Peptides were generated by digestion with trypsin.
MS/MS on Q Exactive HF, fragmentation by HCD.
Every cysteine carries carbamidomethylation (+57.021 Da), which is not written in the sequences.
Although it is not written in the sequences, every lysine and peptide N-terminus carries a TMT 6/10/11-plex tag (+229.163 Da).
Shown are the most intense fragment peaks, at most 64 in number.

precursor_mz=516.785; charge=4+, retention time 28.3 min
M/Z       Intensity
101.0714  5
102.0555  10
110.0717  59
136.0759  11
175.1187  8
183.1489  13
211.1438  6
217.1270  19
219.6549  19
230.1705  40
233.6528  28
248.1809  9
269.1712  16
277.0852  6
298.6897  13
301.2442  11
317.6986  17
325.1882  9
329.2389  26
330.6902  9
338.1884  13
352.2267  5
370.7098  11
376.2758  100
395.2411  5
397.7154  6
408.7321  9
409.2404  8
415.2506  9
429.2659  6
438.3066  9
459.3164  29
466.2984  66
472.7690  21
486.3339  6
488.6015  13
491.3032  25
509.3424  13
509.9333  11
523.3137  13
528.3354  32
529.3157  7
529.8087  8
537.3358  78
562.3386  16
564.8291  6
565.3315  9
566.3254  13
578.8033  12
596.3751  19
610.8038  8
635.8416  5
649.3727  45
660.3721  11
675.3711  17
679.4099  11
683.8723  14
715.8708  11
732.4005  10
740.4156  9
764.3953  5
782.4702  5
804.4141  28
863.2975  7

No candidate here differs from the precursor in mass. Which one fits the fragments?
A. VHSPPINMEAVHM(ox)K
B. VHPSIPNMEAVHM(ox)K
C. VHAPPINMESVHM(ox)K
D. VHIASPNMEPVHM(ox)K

Option C.

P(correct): 99%
Fragment assignments: 102.0555 -> Imm-E, 110.0717 -> Imm-H, 183.1489 -> int PI-CO, 211.1438 -> int PI, 230.1705 -> tag ion, 233.6528 -> b2^2+, 269.1712 -> b3^2+, 298.6897 -> y3-CH4SO^2+, 301.2442 -> a1, 317.6986 -> b4^2+, 325.1882 -> int PIN, 329.2389 -> b1, 330.6902 -> y3^2+, 376.2758 -> y1, 438.3066 -> a2, 459.3164 -> y2-CH4SO, 466.2984 -> b2, 509.3424 -> a3, 509.9333 -> y11^3+, 523.3137 -> y2, 537.3358 -> b3, 578.8033 -> y8-CH4SO^2+, 596.3751 -> y3-CH4SO, 610.8038 -> y8^2+, 660.3721 -> y3, 683.8723 -> y10-CH4SO^2+, 715.8708 -> y10^2+, 732.4005 -> y11-CH4SO^2+, 764.3953 -> y11^2+, 782.4702 -> y5-CH4SO